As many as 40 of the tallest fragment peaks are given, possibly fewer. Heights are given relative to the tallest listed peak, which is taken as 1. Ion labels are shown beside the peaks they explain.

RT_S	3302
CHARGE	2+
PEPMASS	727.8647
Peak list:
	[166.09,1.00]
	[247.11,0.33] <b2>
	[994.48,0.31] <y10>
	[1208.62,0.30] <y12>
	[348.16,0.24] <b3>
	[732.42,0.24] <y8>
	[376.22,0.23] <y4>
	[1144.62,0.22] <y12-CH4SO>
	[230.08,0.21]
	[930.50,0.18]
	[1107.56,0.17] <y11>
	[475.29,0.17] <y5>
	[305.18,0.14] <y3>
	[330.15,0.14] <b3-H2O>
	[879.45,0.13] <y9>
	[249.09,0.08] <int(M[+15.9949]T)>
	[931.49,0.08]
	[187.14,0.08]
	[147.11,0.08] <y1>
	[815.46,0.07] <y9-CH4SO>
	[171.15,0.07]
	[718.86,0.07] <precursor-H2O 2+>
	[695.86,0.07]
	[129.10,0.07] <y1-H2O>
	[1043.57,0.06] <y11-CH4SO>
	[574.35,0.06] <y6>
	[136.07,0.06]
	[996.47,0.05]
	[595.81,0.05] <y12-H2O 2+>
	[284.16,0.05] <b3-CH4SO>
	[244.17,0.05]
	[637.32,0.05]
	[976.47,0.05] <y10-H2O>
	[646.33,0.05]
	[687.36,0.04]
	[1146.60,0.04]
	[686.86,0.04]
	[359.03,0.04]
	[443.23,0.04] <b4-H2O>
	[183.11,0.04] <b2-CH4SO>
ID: VM[+15.9949]TLDM[+15.9949]GTVVAGTK
Certainty: secure
Runners-up: n/a
Modified residues: oxidation on M2 and oxidation on M6 | Chemical formula: C60H107N15O22S2 | Monoisotopic mass: 1453.7157 Da | Precursor error: -0.6 ppm | Share of listed intensity explained: 61% | Bond coverage: 10 of 13 | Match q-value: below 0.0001 | Source protein: ClpC (BATR1942_19040, A0ABN3ZFB9) | Order not shown by the fragments: V1-M2, G7-T8, G12-T13

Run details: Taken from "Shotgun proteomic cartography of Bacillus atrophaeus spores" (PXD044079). Species of origin: Bacillus atrophaeus ATCC 9372. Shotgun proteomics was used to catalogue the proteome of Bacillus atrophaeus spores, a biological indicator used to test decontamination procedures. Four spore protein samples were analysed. Recorded for this sample: strain: ATCC 9372; material: spores; extract: SDS-PAGE single band, trypsin digest. The protease used was trypsin. The mass spectrometer was Q Exactive HF.